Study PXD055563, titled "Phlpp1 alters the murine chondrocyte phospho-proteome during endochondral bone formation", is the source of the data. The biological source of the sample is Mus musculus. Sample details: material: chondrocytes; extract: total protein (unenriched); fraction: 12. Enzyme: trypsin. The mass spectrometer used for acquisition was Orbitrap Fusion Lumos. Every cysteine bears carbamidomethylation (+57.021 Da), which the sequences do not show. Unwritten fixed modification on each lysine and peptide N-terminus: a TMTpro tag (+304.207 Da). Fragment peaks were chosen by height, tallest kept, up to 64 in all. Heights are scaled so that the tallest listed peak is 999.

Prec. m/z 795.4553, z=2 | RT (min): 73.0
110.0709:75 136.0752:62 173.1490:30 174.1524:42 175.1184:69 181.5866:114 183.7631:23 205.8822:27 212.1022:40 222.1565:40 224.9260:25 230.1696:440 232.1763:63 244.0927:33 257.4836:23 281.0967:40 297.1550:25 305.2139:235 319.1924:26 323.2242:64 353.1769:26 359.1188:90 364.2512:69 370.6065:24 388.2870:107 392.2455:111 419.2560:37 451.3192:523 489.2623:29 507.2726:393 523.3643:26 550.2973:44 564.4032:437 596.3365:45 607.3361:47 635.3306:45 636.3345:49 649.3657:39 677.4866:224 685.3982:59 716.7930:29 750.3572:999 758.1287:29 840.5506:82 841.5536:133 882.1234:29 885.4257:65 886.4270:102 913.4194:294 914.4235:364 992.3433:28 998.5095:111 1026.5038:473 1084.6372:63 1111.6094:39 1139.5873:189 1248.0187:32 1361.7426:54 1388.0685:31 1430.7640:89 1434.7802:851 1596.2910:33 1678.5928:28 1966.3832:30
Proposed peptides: {"SDQDYILK": 0.99}
Theoretical neutral mass: 1588.8958 Da | Intensity explained: 56% | Source protein: Proliferation-associated protein 2G4 (Pa2g4, P50580) | Position in protein: 94-101 | Taxon: Mus musculus | Measured neutral mass: 1588.896 Da | Residues whose order the peaks leave open: none
What each peak is: 136.0752 imm(Y) | 244.0927 int DQ | 305.2139 intact tag | 359.1188 int DQD | 364.2512 a1 | 392.2455 b1 | 451.3192 y1 | 489.2623 b2-H2O | 507.2726 b2 | 564.4032 y2 | 607.3361 a3 | 635.3306 b3 | 677.4866 y3 | 750.3572 b4 | 840.5506 y4 | 885.4257 a5 | 913.4194 b5 | 998.5095 a6 | 1026.5038 b6 | 1139.5873 b7